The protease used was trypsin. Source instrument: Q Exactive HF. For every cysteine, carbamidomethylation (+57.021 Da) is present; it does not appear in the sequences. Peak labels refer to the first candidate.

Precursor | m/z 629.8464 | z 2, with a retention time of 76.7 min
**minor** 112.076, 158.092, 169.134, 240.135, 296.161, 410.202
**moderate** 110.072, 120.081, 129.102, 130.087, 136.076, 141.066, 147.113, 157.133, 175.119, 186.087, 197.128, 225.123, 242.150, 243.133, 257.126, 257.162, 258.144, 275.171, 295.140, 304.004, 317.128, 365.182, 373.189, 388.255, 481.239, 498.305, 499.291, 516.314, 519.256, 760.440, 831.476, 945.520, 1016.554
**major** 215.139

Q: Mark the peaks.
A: 147.113 is y1+ | 275.171 is y2+ | 388.255 is y3+ | 516.314 is y4+ | 760.440 is y6+ | 831.476 is y7+ | 945.520 is y8+ | 1016.554 is y9+ | 243.133 is b2+ | 129.102 is y1-H2O+ | 130.087 is y1-NH3+ | 257.162 is y2-H2O+ | 258.144 is y2-NH3+ | 498.305 is y4-H2O+ | 499.291 is y4-NH3+ | 225.123 is b2-H2O+ | 296.161 is b3-H2O+ | 410.202 is b4-H2O+ | 481.239 is b5-H2O+ | 215.139 is a2+ | 158.092 is internal AN-CO | 186.087 is internal AN | 242.150 is internal IQ | 257.126 is internal ANA | 317.128 is internal NAM | 373.189 is internal MIQ

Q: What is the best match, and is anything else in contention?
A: ELANAMIQIQK - secure

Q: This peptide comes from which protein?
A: Na+/Pi-cotransporter (HCBAA847_0495, A0AAI8MHT9), residues 564 to 574.

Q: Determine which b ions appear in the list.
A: b2.